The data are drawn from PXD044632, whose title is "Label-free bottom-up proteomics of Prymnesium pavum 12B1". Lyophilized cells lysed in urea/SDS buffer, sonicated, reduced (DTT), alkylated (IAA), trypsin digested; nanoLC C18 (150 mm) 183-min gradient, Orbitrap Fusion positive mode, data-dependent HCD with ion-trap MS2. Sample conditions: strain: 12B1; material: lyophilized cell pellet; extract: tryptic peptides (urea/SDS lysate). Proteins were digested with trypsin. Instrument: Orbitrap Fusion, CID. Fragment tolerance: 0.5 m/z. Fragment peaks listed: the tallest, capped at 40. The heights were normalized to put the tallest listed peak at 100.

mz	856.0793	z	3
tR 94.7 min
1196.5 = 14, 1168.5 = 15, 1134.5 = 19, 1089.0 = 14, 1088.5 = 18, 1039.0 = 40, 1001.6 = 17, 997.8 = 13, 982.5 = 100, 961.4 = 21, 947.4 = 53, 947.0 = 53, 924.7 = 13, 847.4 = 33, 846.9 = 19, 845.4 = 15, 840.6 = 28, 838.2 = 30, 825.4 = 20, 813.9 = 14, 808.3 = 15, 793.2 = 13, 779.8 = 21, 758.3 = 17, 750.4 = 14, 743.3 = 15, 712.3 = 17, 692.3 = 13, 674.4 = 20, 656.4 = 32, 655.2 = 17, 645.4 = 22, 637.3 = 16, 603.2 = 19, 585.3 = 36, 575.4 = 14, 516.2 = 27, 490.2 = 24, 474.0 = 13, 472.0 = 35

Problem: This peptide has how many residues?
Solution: It contains 23 residues.

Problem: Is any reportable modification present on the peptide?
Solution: Yes. Mods: carbamidomethylation on C3 and carbamidomethylation on C9.

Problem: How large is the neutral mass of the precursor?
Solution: The expression (m/z − 1.00728) × 3 evaluates to 2565.216 Da.

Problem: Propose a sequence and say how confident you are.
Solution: ETC(+57.02)VLAPDC(+57.02)HGLVLDQLEGNAVR (confidence 99%)

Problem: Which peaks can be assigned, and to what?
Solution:
516.2 y5
645.4 y6
758.3 y7
1001.6 y9
692.3 y13²⁺
947.4 y17²⁺
982.5 y18²⁺
1039.0 y19²⁺
1088.5 y20²⁺
1168.5 y21²⁺
490.2 b4
603.2 b5
674.4 b6
961.4 b17²⁺
585.3 b5-H2O
656.4 b6-H2O
1196.5 b22²⁺ or y11-NH3

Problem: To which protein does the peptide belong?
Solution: PX domain-containing protein (AB1Y20_023357, A0AB34JDM4), residues 444 to 466.

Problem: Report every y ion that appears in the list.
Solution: y5, y6, y7, y9, y13, y17, y18, y19, y20 and y21.

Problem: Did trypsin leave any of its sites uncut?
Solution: No.

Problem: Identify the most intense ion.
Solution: The peak at m/z 982.5 is the ion y18²⁺, which here means the last 18 residues (APDCHGLVLDQLEGNAVR), charge 2+.